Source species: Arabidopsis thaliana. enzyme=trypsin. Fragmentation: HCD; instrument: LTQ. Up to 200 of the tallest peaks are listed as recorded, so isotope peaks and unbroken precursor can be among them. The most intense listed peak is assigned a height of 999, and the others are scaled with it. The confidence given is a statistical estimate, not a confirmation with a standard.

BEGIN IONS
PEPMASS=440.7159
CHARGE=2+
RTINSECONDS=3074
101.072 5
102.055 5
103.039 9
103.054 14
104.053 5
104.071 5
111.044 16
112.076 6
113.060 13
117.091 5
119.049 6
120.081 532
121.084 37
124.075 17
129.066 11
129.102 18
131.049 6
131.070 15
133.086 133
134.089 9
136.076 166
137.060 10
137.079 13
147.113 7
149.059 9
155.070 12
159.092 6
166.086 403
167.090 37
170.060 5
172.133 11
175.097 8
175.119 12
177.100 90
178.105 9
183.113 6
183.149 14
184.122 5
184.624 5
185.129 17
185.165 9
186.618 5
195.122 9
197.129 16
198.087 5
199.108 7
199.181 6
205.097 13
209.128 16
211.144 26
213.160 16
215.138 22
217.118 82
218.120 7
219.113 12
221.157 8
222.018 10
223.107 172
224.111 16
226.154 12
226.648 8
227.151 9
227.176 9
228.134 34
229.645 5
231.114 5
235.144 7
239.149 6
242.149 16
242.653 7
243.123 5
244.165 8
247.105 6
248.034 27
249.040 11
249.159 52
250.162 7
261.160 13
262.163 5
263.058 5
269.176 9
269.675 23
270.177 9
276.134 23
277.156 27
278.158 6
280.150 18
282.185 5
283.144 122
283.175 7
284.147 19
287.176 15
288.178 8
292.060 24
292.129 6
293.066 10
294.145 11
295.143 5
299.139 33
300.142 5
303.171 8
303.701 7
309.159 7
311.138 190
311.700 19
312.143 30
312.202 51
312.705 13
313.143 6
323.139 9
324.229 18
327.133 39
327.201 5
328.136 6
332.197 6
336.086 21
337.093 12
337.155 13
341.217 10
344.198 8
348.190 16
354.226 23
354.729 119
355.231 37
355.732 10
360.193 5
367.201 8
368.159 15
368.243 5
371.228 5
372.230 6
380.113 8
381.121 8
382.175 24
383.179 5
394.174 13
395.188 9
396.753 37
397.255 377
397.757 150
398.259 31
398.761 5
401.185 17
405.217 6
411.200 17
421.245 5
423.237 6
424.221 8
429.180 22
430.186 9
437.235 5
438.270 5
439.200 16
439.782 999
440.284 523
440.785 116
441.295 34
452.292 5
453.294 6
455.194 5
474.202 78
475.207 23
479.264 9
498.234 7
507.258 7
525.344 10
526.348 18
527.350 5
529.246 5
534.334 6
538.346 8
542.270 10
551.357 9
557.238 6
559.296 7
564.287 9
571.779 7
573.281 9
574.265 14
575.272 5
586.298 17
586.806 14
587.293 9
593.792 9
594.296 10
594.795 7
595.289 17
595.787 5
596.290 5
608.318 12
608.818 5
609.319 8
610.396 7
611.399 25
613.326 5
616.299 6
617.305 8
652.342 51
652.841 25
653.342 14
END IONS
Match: FYYIAGF
Chance of being right: 90%
Chemical formula: C47H57N7O10
Monoisotopic mass: 879.4167 Da
Share of listed intensity explained: 33%
Backbone bonds with an ion: 5 of 6
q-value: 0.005
Neutral mass: 879.417 Da
Residues the ladder does not order: F1-Y2
Assigned peaks: AG-CO internal (101.072), imm F (120.081), imm F isotope (121.084), AG internal (129.066), imm Y (136.076), imm Y isotope (137.079), y1 (166.086), y1 isotope (167.090), IA internal (185.129), y2-H2O (205.097), y2 (223.107), y2 isotope (224.111), IAG internal (242.149), YI-CO internal (249.159), YI-CO internal isotope (250.162), y3-H2O (276.134), YI internal (277.156), YI internal isotope (278.158), a2 (283.144), a2 isotope (284.147), y3 (294.145), YY-CO internal (299.139), YY-CO internal isotope (300.142), b2 (311.138), b2 isotope (312.143), b2 2nd isotope (313.143), YY internal (327.133), YY internal isotope (328.136), YIA internal (348.190), b3 (474.202), b3 isotope (475.207)